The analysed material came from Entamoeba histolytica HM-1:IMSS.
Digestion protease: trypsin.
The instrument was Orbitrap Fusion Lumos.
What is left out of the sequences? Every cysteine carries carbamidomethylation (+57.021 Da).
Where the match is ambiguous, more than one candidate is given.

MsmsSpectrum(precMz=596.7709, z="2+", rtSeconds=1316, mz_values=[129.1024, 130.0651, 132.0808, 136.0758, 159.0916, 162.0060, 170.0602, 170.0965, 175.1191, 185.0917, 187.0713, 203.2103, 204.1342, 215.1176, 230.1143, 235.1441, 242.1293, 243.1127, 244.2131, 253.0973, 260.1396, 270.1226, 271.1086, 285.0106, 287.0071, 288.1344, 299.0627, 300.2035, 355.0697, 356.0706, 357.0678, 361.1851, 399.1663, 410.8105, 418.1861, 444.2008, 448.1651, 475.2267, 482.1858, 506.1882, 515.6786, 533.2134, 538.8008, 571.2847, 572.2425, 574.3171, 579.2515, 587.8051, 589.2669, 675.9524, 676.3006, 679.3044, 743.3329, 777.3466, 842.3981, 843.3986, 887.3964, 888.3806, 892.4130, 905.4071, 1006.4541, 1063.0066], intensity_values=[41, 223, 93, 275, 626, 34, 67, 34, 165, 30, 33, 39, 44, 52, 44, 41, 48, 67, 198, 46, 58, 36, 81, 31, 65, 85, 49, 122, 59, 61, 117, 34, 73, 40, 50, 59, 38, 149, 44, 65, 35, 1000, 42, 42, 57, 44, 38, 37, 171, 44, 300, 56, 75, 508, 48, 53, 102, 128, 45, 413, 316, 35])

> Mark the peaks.
175.1191 y1 +R
361.1851 y3 +AD
475.2267 y5 +GG
589.2669 y6 +N
676.3006 y7 +S
777.3466 y8 +T
905.4071 y9 +Q
1006.4541 y10 +T
288.1344 b2 +WT
572.2425 y6-17
887.3964 y9-18
888.3806 y9-17
444.2008 y9-18^2
270.1226 b2-18
399.1663 b3-17
260.1396 a2
187.0713 internal-AD
230.1143 internal-TQ
159.0916 imm(W)

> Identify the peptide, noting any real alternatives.
WTQTSNGGADR
Probability: 99%

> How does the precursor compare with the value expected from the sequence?
The mass error is +0.3 ppm, as the calculated m/z is 596.7707.